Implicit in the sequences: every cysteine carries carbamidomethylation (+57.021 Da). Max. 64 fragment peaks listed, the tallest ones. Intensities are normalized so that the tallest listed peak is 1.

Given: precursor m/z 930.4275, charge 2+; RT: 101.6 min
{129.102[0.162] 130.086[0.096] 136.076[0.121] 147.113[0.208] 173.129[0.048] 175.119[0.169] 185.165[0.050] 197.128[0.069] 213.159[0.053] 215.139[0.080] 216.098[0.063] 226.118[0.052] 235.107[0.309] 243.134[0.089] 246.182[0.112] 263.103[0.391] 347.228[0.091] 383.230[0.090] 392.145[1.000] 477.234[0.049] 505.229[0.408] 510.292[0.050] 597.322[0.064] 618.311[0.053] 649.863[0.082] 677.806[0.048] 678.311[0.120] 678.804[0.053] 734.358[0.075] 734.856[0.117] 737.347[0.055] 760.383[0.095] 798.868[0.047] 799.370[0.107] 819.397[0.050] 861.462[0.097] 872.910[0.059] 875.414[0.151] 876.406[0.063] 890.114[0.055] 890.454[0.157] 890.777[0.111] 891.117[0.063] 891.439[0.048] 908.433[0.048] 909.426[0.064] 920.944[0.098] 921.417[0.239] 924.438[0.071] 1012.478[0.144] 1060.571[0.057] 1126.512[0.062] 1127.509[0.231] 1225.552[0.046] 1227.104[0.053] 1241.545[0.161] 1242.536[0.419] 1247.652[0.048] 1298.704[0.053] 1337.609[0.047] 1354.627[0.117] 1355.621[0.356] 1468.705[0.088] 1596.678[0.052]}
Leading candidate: DFEIIDN[Deamidated]HDYSYTVK (prob. 99%)
Modified residues: deamidation on N7
Molecular formula: C84H118N18O30
Monoisotopic mass: 1858.8261 Da
Error: +7.7 ppm
Residues the ladder does not order: none
Fragment ions: 129.102 (y1-H2O); 130.086 (y1-NH3); 136.076 (Imm-Y); 147.113 (y1); 215.139 (int EI-CO); 235.107 (a2); 243.134 (int EI); 246.182 (y2); 263.103 (b2); 347.228 (y3); 392.145 (b3); 477.234 (a4); 505.229 (b4); 510.292 (y4); 597.322 (y5); 618.311 (b5); 678.311 (y11++); 734.856 (y12++); 760.383 (y6); 799.370 (y13++); 872.910 (y14++); 875.414 (y7); 921.417 (precursor-H2O++); 1012.478 (y8); 1127.509 (y9); 1242.536 (y10); 1337.609 (y11-H2O); 1355.621 (y11); 1468.705 (y12); 1596.678 (b13-H2O)

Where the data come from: Sample species: Homo sapiens. Sample details: material: glioblastoma cell line cells. Fragmentation by HCD.